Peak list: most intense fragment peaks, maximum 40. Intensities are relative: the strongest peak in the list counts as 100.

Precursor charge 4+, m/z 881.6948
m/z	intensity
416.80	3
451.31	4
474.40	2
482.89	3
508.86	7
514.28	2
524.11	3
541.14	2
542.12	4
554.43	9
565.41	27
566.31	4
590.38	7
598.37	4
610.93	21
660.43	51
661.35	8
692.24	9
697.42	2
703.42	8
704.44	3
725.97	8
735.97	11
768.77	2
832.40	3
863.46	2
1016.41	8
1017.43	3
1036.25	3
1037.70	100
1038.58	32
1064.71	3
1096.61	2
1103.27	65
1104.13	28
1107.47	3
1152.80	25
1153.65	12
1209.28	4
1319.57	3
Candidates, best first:
- [TMTpro]-DAVLEDC[Carbamidomethyl]LVMPDQEIVFPLDMGIVGHVAH (very likely, 90%)
Theoretical neutral mass: 3522.7522 Da; Share of listed intensity explained: 54%; Bond coverage: 7 of 28; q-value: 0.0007; Source protein: Rod cGMP-specific 3',5'-cyclic phosphodiesterase subunit alpha (PDE6A, P16499); Position in protein: 118-146; Organism: Homo sapiens; Precursor neutral mass: 3522.750 Da; Cleavage: one end was not made by the enzyme; Order not fixed by the main ion series: D1-V3, D6-C7, P11-H29
Marked peaks:
416.80	3	?
451.31	4	?
474.40	2	?
482.89	3	?
508.86	7	?
514.28	2	?
524.11	3	?
541.14	2	?
542.12	4	?
554.43	9	b7++
565.41	27	?
566.31	4	?
590.38	7	b3
598.37	4	?
610.93	21	b8++
660.43	51	?
661.35	8	?
692.24	9	y19+++
697.42	2	?
703.42	8	b4
704.44	3	b4 isotope
725.97	8	?
735.97	11	y20+++
768.77	2	?
832.40	3	b5
863.46	2	?
1016.41	8	?
1017.43	3	?
1036.25	3	?
1037.70	100	y19++
1038.58	32	?
1064.71	3	?
1096.61	2	?
1103.27	65	y20++
1104.13	28	?
1107.47	3	b7
1152.80	25	y21++
1153.65	12	?
1209.28	4	y22++
1319.57	3	b9

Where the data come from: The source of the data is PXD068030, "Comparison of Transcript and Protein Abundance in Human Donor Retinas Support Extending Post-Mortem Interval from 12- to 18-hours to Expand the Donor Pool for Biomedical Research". The sample was sourced from Homo sapiens. The digest was prepared with trypsin. Recorded with CID fragmentation (instrument: Orbitrap Eclipse). Fragment masses are of low resolution, good to about 0.5 m/z.